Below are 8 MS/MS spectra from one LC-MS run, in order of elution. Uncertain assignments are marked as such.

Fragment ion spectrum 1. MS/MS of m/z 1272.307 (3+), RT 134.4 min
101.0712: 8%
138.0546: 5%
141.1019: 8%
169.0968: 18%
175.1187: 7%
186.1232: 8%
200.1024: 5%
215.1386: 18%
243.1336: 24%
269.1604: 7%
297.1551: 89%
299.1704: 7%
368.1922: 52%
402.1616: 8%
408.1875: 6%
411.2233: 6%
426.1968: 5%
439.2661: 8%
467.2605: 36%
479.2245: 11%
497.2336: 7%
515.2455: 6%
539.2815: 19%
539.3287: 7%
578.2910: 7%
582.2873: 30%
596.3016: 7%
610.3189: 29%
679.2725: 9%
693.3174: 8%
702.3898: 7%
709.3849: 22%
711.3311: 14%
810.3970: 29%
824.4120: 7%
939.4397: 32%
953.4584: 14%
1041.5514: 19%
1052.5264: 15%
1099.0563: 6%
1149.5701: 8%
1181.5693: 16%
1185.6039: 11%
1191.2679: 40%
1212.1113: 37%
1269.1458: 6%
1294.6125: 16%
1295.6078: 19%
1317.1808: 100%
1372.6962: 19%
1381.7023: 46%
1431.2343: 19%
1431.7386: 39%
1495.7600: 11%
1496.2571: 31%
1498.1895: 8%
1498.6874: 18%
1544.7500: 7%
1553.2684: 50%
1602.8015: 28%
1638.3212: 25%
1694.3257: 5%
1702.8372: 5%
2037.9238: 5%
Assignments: 1317.1808: y22++, 297.1551: int PAQ, 368.1922: int PAQA, 1553.2684: y26++, 1381.7023: y23++, 1191.2679: y31+++, 1431.7386: y24++ iso1, 1212.1113: y20++, 467.2605: int PAQAV, 1496.2571: y25++ iso1, 582.2873: int PAQAVD, 610.3189: b6, 1602.8015: y27++, 1638.3212: y28++, 243.1336: b2, 709.3849: b7, 1041.5514: y17++, 539.2815: b5, 1431.2343: y24++, 1372.6962: y23-H2O++, 169.0968: int PA, 215.1386: a2, 1181.5693: b11, 1052.5264: b10, 953.4584: b9, 1495.7600: y25++, 141.1019: int PA-CO, 101.0712: imm(Q), 824.4120: b8, 1544.7500: y26-NH3++, 175.1187: y1, 299.1704: int QAV, 1099.0563: y18++, 411.2233: b4, 426.1968: int EPAQ, 200.1024: int AQ
Peptide call: IEPAQAVDEVEPLPEDYYTRPVNLTEVTTLQQR selected as M+1
Probability: 90%
Competing matches: none

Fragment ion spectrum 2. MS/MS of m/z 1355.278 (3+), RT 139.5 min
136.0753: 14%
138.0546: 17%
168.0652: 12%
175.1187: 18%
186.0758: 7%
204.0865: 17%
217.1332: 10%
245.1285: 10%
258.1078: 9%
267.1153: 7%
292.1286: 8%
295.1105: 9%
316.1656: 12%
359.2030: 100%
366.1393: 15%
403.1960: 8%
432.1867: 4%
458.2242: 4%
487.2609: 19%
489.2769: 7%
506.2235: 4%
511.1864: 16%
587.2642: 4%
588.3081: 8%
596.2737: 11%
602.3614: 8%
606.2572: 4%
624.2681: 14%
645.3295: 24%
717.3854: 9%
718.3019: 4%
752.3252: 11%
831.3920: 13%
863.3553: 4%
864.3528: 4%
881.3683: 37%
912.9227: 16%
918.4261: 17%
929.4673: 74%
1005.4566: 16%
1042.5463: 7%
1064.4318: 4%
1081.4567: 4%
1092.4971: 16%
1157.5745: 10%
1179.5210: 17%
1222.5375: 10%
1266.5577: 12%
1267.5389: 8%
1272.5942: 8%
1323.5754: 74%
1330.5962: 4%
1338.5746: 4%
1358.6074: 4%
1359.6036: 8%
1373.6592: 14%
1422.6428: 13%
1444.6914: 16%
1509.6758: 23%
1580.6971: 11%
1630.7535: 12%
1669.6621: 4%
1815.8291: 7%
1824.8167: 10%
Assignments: 359.2030: y3, 1323.5754: y14, 881.3683: b7, 645.3295: y6, 1509.6758: y16, 487.2609: y4, 175.1187: y1, 1179.5210: y12, 918.4261: y9, 912.9227: y19++, 511.1864: b4, 1005.4566: y10, 1092.4971: y11, 624.2681: b5, 136.0753: imm(Y), 831.3920: y8, 1422.6428: y15, 1266.5577: y13, 316.1656: int PFA, 1580.6971: y17, 752.3252: b6, 596.2737: a5, 1824.8167: y19, 1222.5375: b10, 217.1332: int PF-CO, 245.1285: int PF, 295.1105: b2, 258.1078: int QE, 588.3081: y5, 403.1960: int PFAS, 267.1153: a2, 864.3528: b7-H2O iso1, 458.2242: int TDIQ, 606.2572: b5-H2O, 863.3553: b7-H2O
Peptide call: MYTDIQEPMLNAAQEQFGGNPFASVGSSSSSGEGTQPSR selected as M+1
Probability: 85%
Competing matches: none

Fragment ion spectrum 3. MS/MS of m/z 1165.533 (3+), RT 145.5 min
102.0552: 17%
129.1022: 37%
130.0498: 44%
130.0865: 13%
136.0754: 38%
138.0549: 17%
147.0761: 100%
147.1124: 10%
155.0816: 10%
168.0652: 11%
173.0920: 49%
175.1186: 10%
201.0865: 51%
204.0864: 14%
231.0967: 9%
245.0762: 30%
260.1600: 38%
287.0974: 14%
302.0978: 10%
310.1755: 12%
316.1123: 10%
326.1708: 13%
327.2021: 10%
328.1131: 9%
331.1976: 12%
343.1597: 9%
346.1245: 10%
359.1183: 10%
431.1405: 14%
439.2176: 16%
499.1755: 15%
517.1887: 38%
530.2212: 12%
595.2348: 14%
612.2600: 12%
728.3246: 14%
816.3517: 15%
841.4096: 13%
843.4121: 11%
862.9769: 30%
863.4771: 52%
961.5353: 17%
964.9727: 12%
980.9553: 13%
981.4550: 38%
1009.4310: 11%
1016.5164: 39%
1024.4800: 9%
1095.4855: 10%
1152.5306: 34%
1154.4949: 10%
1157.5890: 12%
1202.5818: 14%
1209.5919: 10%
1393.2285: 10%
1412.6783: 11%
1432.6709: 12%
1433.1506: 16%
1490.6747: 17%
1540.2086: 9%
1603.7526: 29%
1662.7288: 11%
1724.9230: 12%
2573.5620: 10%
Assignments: 147.0761: y2-NH3++, 1016.5164: y8, 981.4550: y17++ iso1, 136.0754: imm(Y), 517.1887: b5, 129.1022: y1-H2O, 102.0552: imm(E), 439.2176: y3, 816.3517: b8-H2O, 499.1755: b5-H2O, 287.0974: b3, 1202.5818: y10, 130.0865: y1-NH3, 980.9553: y17++, 612.2600: b6-H2O, 310.1755: y2, 1095.4855: y19++, 147.1124: y1, 359.1183: int NDE, 346.1245: int DET, 328.1131: int DET-H2O, 343.1597: int LND
Peptide call: GNDETIGFEDILNDPSQSEVMGEPHLMVEYK selected as M+1
Probability: 45%
Competing matches: GNDETIGFEDILNDPSQ[Deamidated]SEVMGEPHLMVEYK [30%]; GNDETIGFEDILN[Deamidated]DPSQSEVMGEPHLMVEYK [15%]

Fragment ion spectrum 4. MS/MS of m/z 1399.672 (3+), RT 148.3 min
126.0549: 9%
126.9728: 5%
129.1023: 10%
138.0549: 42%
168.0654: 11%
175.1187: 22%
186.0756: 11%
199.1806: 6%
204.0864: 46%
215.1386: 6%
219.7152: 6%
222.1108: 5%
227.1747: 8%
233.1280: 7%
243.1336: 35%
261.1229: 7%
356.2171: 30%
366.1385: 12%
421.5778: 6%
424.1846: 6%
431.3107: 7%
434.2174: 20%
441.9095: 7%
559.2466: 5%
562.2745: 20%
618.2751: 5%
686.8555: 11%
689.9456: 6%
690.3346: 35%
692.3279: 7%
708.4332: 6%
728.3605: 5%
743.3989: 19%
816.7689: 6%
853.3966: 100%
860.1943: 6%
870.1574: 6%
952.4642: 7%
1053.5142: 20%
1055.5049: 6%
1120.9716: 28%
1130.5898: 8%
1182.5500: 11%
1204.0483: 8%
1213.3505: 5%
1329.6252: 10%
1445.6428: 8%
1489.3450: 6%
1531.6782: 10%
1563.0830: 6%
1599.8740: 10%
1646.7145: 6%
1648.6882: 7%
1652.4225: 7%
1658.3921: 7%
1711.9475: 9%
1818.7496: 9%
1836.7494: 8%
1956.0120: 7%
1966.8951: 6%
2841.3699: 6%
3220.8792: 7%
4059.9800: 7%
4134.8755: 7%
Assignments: 853.3966: y6, 690.3346: y5, 243.1336: b2, 356.2171: b3, 1120.9716: y18++, 175.1187: y1, 1053.5142: y8, 434.2174: y3, 562.2745: y4, 743.3989: b13++, 686.8555: b12++, 1182.5500: y9, 1329.6252: y10, 1531.6782: y12, 1711.9475: b15, 227.1747: int LL, 952.4642: y7, 261.1229: int PY, 233.1280: int PY-CO, 1956.0120: b17, 1646.7145: y13, 708.4332: int PQKQLI, 199.1806: int LL-CO, 215.1386: a2, 424.1846: int PYY
Peptide call: IELLGSYDPQKQLIIEDPYYGNDSDFETVYQQC[Carbamidomethyl]VR selected as M+1
Probability: 90%
Competing matches: none

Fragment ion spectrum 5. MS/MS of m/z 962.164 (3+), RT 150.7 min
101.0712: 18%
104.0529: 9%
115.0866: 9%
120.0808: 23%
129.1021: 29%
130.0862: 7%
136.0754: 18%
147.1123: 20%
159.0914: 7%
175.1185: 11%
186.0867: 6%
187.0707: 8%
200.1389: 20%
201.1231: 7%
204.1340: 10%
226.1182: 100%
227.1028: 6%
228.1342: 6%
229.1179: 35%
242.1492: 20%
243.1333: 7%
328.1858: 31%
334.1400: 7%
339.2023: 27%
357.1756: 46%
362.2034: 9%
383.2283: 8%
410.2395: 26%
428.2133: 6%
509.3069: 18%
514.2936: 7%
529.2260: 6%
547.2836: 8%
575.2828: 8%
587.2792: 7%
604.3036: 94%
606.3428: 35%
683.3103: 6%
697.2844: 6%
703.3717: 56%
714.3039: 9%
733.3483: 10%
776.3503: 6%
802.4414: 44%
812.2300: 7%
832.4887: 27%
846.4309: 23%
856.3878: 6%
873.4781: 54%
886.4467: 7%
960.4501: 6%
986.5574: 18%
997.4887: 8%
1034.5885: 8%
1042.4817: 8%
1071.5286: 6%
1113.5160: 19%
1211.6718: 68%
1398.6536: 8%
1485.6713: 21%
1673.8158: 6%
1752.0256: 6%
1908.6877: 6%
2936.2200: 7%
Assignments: 226.1182: int PQ, 604.3036: y7, 1211.6718: y13, 703.3717: y8, 873.4781: y10, 357.1756: b3, 802.4414: y9, 229.1179: int DL, 606.3428: y13++, 129.1021: y1-H2O, 339.2023: int LPQ, 410.2395: int PQIA, 120.0808: imm(F), 846.4309: b8, 242.1492: b2, 147.1123: y1, 986.5574: y11, 101.0712: imm(Q), 509.3069: int PQIAV, 204.1340: y2, 733.3483: b7, 362.2034: y4, 575.2828: b5, 547.2836: y6, 187.0707: int DA, 201.1231: int DL-CO, 130.0862: y1-NH3, 334.1400: int DAF, 587.2792: y7-NH3, 428.2133: b4, 186.0867: int GQ
Peptide call: LQDAFSAIGQNADLDLPQIAVVGGQSAGK selected as M+1
Probability: 45%
Competing matches: LQDAFSAIGQN[Deamidated]ADLDLPQIAVVGGQSAGK [30%]; LQDAFSAIGQ[Deamidated]NADLDLPQIAVVGGQSAGK [15%]

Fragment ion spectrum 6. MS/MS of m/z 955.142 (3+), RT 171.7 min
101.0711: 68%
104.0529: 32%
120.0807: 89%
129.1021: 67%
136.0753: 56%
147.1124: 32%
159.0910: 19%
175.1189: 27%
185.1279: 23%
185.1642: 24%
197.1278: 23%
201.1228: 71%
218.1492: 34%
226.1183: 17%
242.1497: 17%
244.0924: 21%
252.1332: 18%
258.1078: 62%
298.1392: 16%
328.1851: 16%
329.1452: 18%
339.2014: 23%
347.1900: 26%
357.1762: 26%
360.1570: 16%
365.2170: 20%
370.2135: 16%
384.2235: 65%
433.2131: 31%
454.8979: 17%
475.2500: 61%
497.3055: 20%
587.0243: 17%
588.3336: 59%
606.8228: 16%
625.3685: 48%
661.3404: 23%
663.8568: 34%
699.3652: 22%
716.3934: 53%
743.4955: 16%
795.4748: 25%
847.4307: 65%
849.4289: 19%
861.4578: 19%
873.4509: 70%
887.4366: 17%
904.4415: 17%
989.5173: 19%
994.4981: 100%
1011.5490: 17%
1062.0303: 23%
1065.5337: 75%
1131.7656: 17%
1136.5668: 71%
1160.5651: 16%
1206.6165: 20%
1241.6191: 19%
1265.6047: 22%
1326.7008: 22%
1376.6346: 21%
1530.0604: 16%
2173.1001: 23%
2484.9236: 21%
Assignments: 994.4981: y8, 120.0807: imm(F), 1065.5337: y9, 201.1228: y2-NH3, 1136.5668: y10, 101.0711: imm(Q), 129.1021: y1-H2O, 384.2235: b4, 847.4307: y7, 258.1078: int QE, 475.2500: y4, 588.3336: y5, 716.3934: y6, 625.3685: b6, 218.1492: y2, 104.0529: imm(M), 147.1124: y1, 347.1900: y3, 357.1762: int LDQ, 795.4748: b8, 185.1279: b2, 1265.6047: y11, 699.3652: y6-NH3, 1376.6346: y12-NH3, 244.0924: int DQ, 497.3055: b5, 1241.6191: b12, 329.1452: int QEA, 242.1497: int QL, 360.1570: int DML
Peptide call: IAAQLQGIEADMLDQEAAFMQIQEAK selected as M+1
Probability: 90%
Competing matches: none

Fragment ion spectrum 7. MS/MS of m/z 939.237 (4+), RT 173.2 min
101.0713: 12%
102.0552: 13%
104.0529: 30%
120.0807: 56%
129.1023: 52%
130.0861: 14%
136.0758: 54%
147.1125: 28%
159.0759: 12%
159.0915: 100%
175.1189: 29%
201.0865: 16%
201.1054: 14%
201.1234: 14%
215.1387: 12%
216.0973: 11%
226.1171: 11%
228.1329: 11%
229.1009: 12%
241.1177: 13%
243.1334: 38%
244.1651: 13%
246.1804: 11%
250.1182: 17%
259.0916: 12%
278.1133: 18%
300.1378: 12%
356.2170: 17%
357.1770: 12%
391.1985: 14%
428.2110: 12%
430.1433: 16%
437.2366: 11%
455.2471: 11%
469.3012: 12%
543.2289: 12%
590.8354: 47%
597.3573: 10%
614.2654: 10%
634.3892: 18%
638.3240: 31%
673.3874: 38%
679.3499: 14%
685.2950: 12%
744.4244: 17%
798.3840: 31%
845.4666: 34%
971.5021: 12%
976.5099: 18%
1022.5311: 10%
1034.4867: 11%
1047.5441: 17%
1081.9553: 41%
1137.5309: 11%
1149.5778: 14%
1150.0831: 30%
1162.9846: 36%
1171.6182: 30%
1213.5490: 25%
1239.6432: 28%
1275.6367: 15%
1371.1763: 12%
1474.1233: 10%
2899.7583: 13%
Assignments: 159.0915: imm(W), 129.1023: y1-H2O, 673.3874: y6, 845.4666: y8, 638.3240: y12++, 1171.6182: b11, 104.0529: imm(M), 147.1125: y1, 1239.6432: b22++, 976.5099: y9, 1047.5441: y10, 744.4244: y7, 1275.6367: y12, 679.3499: b12++, 130.0861: y1-NH3, 102.0552: imm(E), 971.5021: b9, 357.1770: int ENL, 101.0713: imm(Q), 428.2110: int AENL, 300.1378: int PMA, 246.1804: y2
Peptide call: LGSDIKLEDSLWVSLTDQHVQLPMAMTAENLAVK selected as M+1
Probability: 90%
Competing matches: none

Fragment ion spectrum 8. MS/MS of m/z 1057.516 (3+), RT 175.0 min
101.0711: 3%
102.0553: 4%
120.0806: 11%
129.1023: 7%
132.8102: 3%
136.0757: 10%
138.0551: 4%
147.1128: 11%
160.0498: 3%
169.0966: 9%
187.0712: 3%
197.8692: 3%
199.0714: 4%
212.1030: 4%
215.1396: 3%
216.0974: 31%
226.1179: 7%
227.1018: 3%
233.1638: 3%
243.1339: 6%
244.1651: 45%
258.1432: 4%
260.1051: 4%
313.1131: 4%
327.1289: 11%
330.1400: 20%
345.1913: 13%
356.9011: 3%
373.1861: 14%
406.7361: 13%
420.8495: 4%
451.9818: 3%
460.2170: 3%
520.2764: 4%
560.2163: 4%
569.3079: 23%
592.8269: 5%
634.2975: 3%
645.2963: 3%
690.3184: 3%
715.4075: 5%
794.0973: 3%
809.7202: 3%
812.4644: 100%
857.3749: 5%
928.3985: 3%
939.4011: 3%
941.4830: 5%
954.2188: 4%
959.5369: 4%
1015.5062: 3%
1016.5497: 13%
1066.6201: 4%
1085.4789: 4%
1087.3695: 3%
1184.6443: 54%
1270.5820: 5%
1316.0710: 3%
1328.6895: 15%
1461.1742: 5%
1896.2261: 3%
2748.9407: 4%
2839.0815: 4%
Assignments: 812.4644: y8, 1184.6443: y12, 244.1651: y2, 216.0974: b2, 569.3079: int PPGGFI, 330.1400: b3, 1328.6895: y14, 373.1861: int PAGF, 406.7361: y8++, 1016.5497: y10, 327.1289: int NPD, 120.0806: imm(F), 147.1128: y1, 169.0966: int PA, 226.1179: int PAG, 129.1023: y1-H2O, 592.8269: y12++, 857.3749: b8, 715.4075: y7, 959.5369: y9, 1085.4789: b10, 313.1131: b3-NH3, 199.0714: b2-NH3, 212.1030: int NP, 258.1432: int SGL, 187.0712: int AD, 101.0711: imm(Q)
Peptide call: SQNPDPFADLGDLSSGLQGSPAGFPPGGFIPK
Probability: 90%
Competing matches: none

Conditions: Material from Homo sapiens was analysed. Sample conditions: method: strong cation exchange fractionation; extract: strong cation exchange peptide fraction; fraction: SCX fraction 4. The peptides come from proteins digested with trypsin. Precursor fragmentation: HCD.